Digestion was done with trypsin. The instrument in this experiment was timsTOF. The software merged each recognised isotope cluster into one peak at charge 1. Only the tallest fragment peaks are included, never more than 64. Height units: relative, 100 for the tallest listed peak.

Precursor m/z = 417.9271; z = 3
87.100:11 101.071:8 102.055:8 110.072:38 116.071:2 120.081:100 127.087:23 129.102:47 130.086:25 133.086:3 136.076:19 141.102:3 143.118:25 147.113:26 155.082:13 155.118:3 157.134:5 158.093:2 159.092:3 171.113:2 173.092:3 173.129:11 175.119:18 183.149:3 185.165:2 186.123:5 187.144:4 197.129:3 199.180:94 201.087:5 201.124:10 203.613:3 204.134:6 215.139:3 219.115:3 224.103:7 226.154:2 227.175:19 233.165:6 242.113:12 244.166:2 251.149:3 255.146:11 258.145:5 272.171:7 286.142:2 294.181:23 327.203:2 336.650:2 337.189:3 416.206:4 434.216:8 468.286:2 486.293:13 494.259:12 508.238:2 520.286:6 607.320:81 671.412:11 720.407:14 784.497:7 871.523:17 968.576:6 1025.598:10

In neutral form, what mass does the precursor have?
Result 1250.759 Da; calc: (m/z − 1.00728) × 3.

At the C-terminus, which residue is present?
Lysine, K.

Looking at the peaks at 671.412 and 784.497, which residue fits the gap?
For a gap of 113.085, the match is leucine or isoleucine (L/I), with residue mass 113.084.

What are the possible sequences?
LIGPSLGKPLEK
Assignment confidence: 99%
Lower-ranked matches: none

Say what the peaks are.
Imm-E at 102.055, y1-18 at 129.102, y1-17 at 130.086, y1 at 147.113, a2 at 199.180, internal-GPS-18 at 224.103, b2 at 227.175, internal-GPS at 242.113, y2-18 at 258.145, y6-18^2 at 327.203, b5 at 468.286, y4 at 486.293, y6 at 671.412, y7 at 784.497, y8 at 871.523, y9 at 968.576, y10 at 1025.598